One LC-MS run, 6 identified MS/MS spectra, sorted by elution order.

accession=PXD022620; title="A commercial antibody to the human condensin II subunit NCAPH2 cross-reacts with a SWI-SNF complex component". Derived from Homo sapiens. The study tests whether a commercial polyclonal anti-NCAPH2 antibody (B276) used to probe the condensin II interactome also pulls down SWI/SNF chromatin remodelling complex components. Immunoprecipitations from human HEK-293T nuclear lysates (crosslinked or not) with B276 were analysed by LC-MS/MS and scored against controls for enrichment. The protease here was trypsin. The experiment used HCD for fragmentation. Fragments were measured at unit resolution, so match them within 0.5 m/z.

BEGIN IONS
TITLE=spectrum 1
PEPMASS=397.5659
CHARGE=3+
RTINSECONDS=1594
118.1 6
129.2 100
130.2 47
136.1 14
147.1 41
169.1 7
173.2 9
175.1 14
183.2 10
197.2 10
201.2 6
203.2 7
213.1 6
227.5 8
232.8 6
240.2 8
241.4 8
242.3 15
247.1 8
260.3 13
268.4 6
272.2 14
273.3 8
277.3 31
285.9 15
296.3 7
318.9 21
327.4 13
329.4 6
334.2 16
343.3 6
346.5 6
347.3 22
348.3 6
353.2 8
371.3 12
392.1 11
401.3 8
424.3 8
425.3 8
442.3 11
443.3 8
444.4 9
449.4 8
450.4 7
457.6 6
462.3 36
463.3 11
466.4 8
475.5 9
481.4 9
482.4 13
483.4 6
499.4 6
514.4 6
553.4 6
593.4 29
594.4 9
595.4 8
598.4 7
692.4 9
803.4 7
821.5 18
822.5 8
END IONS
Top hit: KLKEVMDSLK
ID confidence: firm
Also possible: none close
Precursor error: +1.5 ppm
Annotation: 129.2 y1-H2O, 147.1 y1, 462.3 y4, 593.4 y5, 347.3 y3, 821.5 y7, 242.3 b2, 482.4 b4-NH3, 260.3 y2, 463.3 y4 isotope, 594.4 y5 isotope, 481.4 b4-H2O, 692.4 y6, 475.5 y8++, 444.4 y4-H2O, 822.5 y7 isotope, 803.4 y7-H2O, 598.4 b5, 499.4 b4, 329.4 y3-H2O

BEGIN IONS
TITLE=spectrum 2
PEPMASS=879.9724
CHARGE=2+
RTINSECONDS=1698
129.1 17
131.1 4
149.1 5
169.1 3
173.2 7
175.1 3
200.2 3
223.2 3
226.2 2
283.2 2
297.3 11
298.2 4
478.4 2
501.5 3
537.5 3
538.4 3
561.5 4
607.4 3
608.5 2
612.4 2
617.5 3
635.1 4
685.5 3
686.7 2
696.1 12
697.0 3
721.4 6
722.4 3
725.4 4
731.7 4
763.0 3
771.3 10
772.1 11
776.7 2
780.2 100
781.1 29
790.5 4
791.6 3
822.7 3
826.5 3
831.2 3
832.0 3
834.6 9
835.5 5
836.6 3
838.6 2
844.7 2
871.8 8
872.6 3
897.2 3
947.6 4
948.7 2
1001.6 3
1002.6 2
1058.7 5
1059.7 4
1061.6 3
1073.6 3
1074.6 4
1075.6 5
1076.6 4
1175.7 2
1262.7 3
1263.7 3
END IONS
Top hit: SIPAKSNNIINETTTR
ID confidence: firm
Also possible: none close
Precursor error: +1.7 ppm
Annotation: 780.2 y14++, 696.1 y12++, 771.3 y14-H2O++ or y14-NH3++, 834.6 y7, 173.2 a2, 721.4 y6, 835.5 y7 isotope, 947.6 y8, 722.4 y6 isotope, 1262.7 y11, 1061.6 y9, 175.1 y1, 607.4 y5, 1175.7 y10, 478.4 y4, 948.7 y8 isotope

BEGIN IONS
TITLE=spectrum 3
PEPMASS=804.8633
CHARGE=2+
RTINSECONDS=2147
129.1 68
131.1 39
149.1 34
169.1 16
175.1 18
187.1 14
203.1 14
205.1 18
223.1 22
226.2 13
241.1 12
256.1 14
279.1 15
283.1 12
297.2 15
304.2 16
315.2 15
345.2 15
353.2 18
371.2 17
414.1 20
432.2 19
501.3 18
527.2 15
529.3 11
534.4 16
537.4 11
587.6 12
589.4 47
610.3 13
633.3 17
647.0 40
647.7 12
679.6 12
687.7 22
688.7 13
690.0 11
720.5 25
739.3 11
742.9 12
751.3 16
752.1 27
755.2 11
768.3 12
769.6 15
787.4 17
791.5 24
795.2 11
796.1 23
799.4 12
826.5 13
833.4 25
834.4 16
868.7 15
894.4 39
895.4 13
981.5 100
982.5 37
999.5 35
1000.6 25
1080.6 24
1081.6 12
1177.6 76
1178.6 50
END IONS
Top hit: AGTDSPVSCASVTEER
ID confidence: good
Also possible: none close
Annotation: 981.5 y9, 1177.6 y11, 129.1 b2, 1178.6 y11 isotope, 589.4 y11++, 894.4 y8, 982.5 y9 isotope, 720.5 y6, 791.5 y7, 1080.6 y10, 796.1 prec-H2O++, 414.1 b5-H2O, 432.2 b5, 501.3 a6, 175.1 y1, 633.3 y5, 534.4 y4, 304.2 y2, 345.2 b4, 769.6 y15++, 895.4 y8 isotope, 610.3 b7-H2O, 1081.6 y10 isotope, 529.3 b6

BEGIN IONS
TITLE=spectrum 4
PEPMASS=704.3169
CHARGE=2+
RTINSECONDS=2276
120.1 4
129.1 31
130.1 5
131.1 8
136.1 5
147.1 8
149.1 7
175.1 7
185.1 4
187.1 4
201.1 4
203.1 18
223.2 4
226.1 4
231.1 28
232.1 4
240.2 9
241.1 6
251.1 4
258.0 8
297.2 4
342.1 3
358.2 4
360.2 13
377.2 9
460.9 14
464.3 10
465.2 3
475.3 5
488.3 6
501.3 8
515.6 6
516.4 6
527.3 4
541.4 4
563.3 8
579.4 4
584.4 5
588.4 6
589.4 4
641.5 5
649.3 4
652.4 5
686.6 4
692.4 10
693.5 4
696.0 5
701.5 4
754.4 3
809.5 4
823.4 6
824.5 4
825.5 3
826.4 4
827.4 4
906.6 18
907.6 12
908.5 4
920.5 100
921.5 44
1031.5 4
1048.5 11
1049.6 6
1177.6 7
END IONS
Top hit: TEEQPMEVSVCR
ID confidence: good
Also possible: none close
Annotation: 920.5 y8, 921.5 y8 isotope, 231.1 b2, 203.1 a2, 460.9 y8++, 360.2 b3, 1048.5 y9, 464.3 y4, 692.4 y6, 377.2 y3, 563.3 y5, 175.1 y1, 1177.6 y10, 488.3 b4, 1049.6 y9 isotope, 823.4 y7, 824.5 y7 isotope, 693.5 y6 isotope, 465.2 y4 isotope, 342.1 b3-H2O

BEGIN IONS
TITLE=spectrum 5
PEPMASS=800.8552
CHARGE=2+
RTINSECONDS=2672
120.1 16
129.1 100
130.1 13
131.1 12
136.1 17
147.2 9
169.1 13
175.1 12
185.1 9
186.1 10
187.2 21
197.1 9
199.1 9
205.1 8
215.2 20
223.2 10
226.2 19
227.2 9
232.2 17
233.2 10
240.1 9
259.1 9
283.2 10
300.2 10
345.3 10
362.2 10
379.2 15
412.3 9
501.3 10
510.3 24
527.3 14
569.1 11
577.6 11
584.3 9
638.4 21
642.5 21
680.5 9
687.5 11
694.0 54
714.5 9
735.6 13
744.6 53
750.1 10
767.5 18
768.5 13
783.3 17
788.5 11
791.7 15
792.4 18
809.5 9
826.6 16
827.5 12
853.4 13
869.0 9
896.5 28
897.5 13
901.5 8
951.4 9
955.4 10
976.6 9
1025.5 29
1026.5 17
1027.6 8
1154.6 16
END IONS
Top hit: LTCEEEEEKMFGR
ID confidence: good
Also possible: none close
Annotation: 694.0 y11++, 744.6 y12++, 1025.5 y8, 896.5 y7, 510.3 y4, 638.4 y5, 187.2 a2, 642.5 y10++, 215.2 b2, 767.5 y6, 232.2 y2, 1026.5 y8 isotope, 120.1 imm. F, 1154.6 y9, 379.2 y3, 897.5 y7 isotope, 175.1 y1, 300.2 b3-H2O, 197.1 b2-H2O

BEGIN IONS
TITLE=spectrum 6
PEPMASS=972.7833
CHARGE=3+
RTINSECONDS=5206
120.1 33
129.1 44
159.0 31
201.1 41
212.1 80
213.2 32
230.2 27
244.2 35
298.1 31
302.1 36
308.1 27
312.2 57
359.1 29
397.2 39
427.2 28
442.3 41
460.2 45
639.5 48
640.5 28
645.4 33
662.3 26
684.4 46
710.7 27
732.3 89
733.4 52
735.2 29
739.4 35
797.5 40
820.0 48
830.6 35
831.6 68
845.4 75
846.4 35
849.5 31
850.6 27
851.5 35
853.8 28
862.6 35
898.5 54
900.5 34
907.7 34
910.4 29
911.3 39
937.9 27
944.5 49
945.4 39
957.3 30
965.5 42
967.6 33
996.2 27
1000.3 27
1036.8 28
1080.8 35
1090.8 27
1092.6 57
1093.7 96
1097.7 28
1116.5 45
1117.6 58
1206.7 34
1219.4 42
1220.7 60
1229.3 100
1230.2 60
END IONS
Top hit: ASAETPAEEQELLTQVCGDVLSTCEHR
ID confidence: good
Also possible: none close
Annotation: 1229.3 y22++, 732.3 y6, 212.1 b3-H2O, 845.4 y7, 312.2 y2, 733.4 y6 isotope, 944.5 y8, 820.0 y22+++, 460.2 b5, 1116.5 y10, 1219.4 y11, 846.4 y7 isotope, 1080.8 y19++, 739.4 b8-H2O, 645.4 y5, 159.0 b2, 849.5 b16++, 359.1 b4, 1036.8 b20++, 853.8 y23+++, 230.2 b3